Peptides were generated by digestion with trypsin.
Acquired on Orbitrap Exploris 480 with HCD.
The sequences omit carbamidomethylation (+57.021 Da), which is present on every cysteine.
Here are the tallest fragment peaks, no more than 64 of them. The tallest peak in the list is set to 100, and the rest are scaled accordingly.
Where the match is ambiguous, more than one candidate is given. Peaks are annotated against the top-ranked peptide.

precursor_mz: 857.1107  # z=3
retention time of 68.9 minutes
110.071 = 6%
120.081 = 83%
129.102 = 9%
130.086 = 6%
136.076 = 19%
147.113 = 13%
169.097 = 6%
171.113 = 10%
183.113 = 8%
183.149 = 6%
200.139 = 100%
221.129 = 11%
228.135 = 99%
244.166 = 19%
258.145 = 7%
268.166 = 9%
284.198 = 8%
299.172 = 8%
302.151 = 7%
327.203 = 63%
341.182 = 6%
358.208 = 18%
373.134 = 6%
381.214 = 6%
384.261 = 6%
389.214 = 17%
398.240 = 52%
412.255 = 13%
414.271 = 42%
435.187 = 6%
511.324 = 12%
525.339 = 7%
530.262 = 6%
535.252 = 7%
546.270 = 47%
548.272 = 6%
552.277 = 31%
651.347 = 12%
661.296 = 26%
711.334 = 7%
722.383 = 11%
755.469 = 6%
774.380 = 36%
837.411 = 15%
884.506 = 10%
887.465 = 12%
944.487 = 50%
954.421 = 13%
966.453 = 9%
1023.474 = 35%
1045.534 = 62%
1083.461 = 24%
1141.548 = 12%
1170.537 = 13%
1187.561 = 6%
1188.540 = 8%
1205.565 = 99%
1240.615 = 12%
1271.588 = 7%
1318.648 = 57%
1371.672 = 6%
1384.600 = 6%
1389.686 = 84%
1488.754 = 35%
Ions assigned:
110.07 → imm(H)
129.10 → y1-H2O+
130.09 → y1-NH3+
147.11 → y1+
171.11 → b2+
244.17 → a3+
414.27 → y4+
755.47 → y7+
884.51 → y8+
1141.55 → b12+
1240.62 → b13+
Call: AVTVTHADTSTGVMSNLEELVPAVK (confidence 90%)
Molecular formula: C110H185N29O39S | Theoretical neutral mass: 2568.3105 Da | Explained intensity: 10% | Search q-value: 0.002 | Precursor neutral mass: 2568.310 Da | Stretches of unproven order: A1-V2, T3-G12, M14-L17, E19-V21, P22-V24
Likely also present: SPYSLYNEEFATFGEDAVYNQK/3 at m/z 858.06, with y3+ 389.21, b4+ 435.19, b5+ 548.27, y4+ 552.28, y5+ 651.35, b6+ 711.33, y6+ 722.38, y7+ 837.41, b8+ 954.42, y8+ 966.45, y9+ 1023.47, b9+ 1083.46, y10+ 1170.54, y11+ 1271.59